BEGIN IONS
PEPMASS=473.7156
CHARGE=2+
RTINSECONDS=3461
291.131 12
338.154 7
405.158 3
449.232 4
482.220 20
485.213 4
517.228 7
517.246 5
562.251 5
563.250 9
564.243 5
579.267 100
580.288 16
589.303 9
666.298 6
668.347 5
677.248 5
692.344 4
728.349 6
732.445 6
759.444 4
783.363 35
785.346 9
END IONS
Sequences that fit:
1. YGFPFC[Carbamidomethyl]R [confident, 98%]
Modified residues: carbamidomethylation on C6; Precursor error: -0.1 ppm; Bonds covered: 3 of 6; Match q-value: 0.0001; Source protein: Glycosyltransferase 2-like domain-containing protein (SAMN05444388_11066, A0A1M5SNB3); Protein positions: 138-144; Protein's organism: Flavobacterium johnsoniae; Neutral mass: 945.417 Da; Residues whose order the peaks leave open: G2-F3, F5-R7
Matched peaks: 482.220 y3; 579.267 y4; 783.363 y6; 562.251 y4-NH3; 405.158 int. PFC[Carbamidomethyl]

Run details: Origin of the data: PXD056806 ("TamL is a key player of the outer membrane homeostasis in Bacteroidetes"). Organism of origin: Flavobacterium johnsoniae. Conditions of this sample: medium: CYE medium. Peptides were produced with trypsin as the protease. These spectra were measured on timsTOF Pro.